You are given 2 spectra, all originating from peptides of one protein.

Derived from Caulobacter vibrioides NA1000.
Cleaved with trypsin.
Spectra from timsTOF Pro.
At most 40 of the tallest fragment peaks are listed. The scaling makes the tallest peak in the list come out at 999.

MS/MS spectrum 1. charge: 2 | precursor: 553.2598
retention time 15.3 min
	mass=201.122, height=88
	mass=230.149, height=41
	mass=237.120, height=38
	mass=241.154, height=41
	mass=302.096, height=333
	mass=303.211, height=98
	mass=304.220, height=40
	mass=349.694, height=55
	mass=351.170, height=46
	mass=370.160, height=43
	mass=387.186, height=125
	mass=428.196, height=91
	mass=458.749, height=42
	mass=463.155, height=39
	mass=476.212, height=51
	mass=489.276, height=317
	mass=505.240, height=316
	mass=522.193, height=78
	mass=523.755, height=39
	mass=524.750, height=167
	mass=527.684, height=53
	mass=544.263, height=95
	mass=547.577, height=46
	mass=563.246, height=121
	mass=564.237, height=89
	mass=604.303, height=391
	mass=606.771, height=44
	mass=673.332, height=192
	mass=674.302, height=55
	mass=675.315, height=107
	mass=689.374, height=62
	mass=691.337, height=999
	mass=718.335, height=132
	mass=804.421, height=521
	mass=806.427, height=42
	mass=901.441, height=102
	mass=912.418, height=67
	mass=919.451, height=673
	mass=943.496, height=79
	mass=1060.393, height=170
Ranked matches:
* GEDLSDADRK 99%
Fragment ions:
- y(2), 303.21
- y(4), 489.28
- y(5), 604.30
- y(6), 691.34
- y(7), 804.42
- y(8), 919.45
- y(9)++, 524.75
- b(3), 302.10
- y(6)-H2O, 673.33
- y(6)-NH3, 674.30
- y(8)-H2O, 901.44
- parent-H2O++, 544.26
- int(LS), 201.12
- int(LSDA), 387.19

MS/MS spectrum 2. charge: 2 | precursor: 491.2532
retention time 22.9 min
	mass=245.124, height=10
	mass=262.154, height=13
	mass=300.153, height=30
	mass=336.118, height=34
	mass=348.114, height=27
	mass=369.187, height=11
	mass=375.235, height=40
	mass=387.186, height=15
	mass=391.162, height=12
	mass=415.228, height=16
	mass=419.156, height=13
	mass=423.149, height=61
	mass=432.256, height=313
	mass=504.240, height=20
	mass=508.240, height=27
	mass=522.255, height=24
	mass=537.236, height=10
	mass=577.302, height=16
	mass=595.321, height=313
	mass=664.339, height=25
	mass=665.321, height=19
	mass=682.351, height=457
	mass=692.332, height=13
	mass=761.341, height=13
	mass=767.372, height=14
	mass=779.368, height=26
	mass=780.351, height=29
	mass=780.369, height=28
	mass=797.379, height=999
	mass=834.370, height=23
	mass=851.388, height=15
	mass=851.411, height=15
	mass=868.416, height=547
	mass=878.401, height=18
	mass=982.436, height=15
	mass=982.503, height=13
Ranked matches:
* LADSYGISR 99%
Fragment ions:
- y(2), 262.15
- y(3), 375.24
- y(4), 432.26
- y(5), 595.32
- y(6), 682.35
- y(7), 797.38
- y(8), 868.42
- b(3), 300.15
- b(4), 387.19
- y(2)-NH3, 245.12
- y(4)-NH3, 415.23
- y(6)-H2O, 664.34
- y(6)-NH3, 665.32
- y(7)-H2O, 779.37
- y(7)-NH3, 780.35
- y(8)-NH3, 851.39
- int(DSYG), 423.15

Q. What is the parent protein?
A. RNA polymerase sigma factor RpoD (rpoD, P52324).

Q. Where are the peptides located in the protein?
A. GEDLSDADRK (274-283), LADSYGISR (330-338).

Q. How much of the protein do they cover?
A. Of 652 residues, they cover 19 (3%).